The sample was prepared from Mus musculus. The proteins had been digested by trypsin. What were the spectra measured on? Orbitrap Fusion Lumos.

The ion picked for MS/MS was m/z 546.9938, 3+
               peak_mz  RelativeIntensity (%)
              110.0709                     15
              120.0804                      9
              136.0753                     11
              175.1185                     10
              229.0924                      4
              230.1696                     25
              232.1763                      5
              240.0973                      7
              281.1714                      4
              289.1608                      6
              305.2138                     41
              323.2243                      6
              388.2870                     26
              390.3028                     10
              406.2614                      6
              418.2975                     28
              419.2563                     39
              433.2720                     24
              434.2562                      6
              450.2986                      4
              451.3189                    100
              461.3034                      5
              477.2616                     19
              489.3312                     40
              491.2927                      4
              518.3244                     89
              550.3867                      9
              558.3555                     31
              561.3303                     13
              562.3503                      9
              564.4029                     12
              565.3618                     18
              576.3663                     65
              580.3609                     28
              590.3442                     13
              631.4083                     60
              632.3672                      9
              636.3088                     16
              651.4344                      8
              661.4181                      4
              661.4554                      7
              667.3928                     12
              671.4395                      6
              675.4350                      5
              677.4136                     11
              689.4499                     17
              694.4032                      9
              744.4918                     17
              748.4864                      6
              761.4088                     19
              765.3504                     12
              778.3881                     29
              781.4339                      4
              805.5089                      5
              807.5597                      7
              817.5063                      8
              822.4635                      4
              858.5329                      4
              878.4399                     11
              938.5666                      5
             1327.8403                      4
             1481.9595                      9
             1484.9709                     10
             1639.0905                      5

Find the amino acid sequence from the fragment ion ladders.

Precursor record: m/z 546.9938 | charge 3+ | neutral mass 1637.960 Da.

y ions in order from the C-terminus, measured from water plus a proton (19.018):
y1 451.3189: +432.3011 = K(+304.21)
y2 580.3609: +129.0420 = E
y3 667.3928: +87.0319 = S
y4 781.4339: +114.0411 = N
Gap from the last y ion to MH+: 857.53 = an unread stretch

b series, N-terminal residue first, counted from a proton (1.007):
b1 419.2563: +418.2490 = N with the terminal +304.21
b2 518.3244: +99.0681 = V
b3 631.4083: +113.0839 = L/I
b4 744.4918: +113.0835 = L/I
b5 858.5329: +114.0411 = N

The peptide in the match is (tmtpro)-NVLLNNSEK(tmtpro), at 1637.960 Da by calculation. The steps do not tell L from I, so the letters chosen there are not shown by the ladders.

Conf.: confident, 99%
Peak identities:
m/z 451.3189: y1
m/z 518.3244: b2
m/z 631.4083: b3
m/z 305.2138: intact tag
m/z 419.2563: b1
m/z 580.3609: y2
m/z 744.4918: b4
m/z 561.3303: y7++
m/z 667.3928: y3
m/z 562.3503: y2-H2O
m/z 781.4339: y4
m/z 858.5329: b5